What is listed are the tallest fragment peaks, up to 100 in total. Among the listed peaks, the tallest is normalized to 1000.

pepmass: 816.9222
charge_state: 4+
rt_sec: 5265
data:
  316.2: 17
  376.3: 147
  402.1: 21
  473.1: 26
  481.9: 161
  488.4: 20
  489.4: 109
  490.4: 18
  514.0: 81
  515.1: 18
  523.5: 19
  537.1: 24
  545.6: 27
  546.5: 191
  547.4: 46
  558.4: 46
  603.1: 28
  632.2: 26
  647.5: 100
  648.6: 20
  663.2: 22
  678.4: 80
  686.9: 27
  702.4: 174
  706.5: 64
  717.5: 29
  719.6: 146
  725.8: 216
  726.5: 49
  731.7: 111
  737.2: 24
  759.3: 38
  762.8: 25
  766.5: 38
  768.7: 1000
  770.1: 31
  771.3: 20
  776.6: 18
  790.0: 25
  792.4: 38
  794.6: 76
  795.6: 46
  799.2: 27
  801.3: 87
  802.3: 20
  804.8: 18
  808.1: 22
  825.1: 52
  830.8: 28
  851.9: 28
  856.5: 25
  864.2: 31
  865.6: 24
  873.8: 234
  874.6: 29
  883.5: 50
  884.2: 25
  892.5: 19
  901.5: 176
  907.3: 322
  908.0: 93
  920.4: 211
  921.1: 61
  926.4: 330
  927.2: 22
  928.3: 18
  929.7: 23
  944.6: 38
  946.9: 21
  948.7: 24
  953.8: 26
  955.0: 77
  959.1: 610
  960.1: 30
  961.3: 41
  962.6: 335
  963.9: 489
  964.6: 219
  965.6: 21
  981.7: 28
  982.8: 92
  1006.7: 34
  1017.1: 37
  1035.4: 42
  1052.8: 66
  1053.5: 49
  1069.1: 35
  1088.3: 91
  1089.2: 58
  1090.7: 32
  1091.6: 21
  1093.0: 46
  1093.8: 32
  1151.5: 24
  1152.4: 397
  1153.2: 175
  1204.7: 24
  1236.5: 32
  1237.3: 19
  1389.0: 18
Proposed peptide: [TMT6plex]-RVVHASGDASYSAGDSGDAAAQPAFTGIK[TMT6plex] - high
Elemental formula: C135[13C]8H224N38[15N]2O47
Monoisotopic mass: 3263.6577 Da
Mass error: +0.6 ppm
Explained intensity: 53%
From protein: Band 4.1-like protein 3 (EPB41L3, Q9Y2J2)
Taxon: Homo sapiens
Observed mass: 3263.660 Da
Residues whose order the peaks leave open: R1-Y11, S12-D15, S16-D18, A24-F25
Explained peaks:
y1 376.3
y7++ 481.9
y2 489.4
y2 M+1 490.4
y3 546.5
y3 M+1 547.4
y4 647.5
y4 M+1 648.6
b11++ 686.9
b20+++ 702.4
b21+++ 725.8
b22+++ 768.7
b15++ 851.9
y6 865.6
b25+++ 873.8
b26+++ 907.3
b27+++ 926.4
y7-H2O 944.6
y7 962.6
b28+++ 963.9
b18++ 981.7
b19++ 1017.1
b21++ 1088.3
y8 1090.7
y8 M+1 1091.6
b22++ 1152.4

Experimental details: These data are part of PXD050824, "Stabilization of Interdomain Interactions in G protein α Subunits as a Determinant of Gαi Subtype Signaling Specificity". Material from Homo sapiens was analysed. Digested with trypsin. Acquisition details: instrument Orbitrap Fusion, fragmentation CID. Fragments were measured at unit resolution, so match them within 0.5 m/z.